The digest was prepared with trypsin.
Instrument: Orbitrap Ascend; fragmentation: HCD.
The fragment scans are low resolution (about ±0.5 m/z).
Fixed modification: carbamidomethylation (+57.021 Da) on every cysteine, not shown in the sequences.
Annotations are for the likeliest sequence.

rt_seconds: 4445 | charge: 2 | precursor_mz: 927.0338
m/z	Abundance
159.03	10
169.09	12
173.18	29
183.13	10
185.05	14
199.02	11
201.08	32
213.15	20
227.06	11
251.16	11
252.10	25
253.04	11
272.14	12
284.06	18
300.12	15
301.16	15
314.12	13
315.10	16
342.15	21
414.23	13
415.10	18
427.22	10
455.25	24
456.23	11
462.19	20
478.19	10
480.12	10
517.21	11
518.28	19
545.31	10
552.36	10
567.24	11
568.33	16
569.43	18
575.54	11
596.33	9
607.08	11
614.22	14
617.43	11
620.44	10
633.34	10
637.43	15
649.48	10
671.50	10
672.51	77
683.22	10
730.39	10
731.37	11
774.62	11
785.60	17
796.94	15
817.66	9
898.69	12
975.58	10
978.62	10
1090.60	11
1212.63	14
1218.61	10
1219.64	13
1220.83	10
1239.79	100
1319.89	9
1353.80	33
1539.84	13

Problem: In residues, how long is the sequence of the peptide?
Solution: 16 residues long.

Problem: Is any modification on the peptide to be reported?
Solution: Yes, a heavy SILAC label on K16.

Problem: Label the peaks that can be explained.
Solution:
m/z 252.10: y2
m/z 462.19: y4
m/z 575.54: y5
m/z 672.51: y6
m/z 785.60: y7
m/z 898.69: y8
m/z 1239.79: y11
m/z 620.44: y11²⁺
m/z 1353.80: y12
m/z 1539.84: y13
m/z 201.08: b2
m/z 314.12: b3
m/z 614.22: b5
m/z 183.13: b2-H2O
m/z 596.33: b5-H2O
m/z 173.18: a2
m/z 683.22: a6
m/z 159.03: immonium W

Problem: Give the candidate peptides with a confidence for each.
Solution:
1. TVLWNPEDLIPLPIPK[Label:13C(6)15N(2)], 99%

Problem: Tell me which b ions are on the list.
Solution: b2, b3 and b5.